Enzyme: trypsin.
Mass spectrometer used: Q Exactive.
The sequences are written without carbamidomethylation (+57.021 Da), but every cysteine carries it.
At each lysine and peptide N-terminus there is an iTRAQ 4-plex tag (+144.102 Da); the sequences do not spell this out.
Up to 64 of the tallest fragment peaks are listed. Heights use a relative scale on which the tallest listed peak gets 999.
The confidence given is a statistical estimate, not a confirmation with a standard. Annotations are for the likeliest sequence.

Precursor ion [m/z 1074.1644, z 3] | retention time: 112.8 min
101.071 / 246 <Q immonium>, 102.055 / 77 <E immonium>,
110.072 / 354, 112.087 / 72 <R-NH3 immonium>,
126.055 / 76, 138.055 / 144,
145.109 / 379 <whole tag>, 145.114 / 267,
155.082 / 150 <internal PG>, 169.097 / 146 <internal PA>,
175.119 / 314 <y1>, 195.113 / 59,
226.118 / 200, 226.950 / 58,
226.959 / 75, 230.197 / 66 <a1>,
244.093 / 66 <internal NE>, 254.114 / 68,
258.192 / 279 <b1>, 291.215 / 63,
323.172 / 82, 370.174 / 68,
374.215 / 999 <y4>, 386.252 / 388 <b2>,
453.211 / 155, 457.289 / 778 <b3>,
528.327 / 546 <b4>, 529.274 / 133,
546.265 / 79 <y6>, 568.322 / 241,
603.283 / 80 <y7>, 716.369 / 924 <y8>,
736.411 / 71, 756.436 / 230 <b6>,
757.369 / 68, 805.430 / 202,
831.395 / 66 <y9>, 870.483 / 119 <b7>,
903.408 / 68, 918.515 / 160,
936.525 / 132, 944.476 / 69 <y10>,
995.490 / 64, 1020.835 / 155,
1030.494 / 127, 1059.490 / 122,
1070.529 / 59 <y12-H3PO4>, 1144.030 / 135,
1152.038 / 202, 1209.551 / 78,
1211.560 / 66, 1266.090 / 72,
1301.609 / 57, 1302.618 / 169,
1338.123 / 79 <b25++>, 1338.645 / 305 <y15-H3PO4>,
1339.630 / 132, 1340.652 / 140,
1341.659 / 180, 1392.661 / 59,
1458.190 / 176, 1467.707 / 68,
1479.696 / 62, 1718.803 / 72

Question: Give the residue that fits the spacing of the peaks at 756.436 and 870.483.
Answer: A gap of 114.047 fits asparagine (N), residue mass 114.043.

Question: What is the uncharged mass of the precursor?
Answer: It is 3219.471 Da, since (m/z − 1.00728) × 3 gives that value.

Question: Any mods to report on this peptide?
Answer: Yes, it has oxidation on M15 and phosphorylation on S21.

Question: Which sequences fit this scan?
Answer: LQAALDNEAGGRPAM[Oxidation]EPGNGS[Phospho]LDLGGDAAGR - near certain

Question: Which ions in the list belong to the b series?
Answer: b1, b2, b3, b4, b6, b7 and b25.

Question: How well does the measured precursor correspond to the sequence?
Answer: We calculate m/z 1074.1652, so the error is -0.7 ppm.

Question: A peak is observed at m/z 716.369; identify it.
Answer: The ion y8 gives the peak at m/z 716.369; it corresponds to the last 8 residues (LGGDAAGR), charge 1+.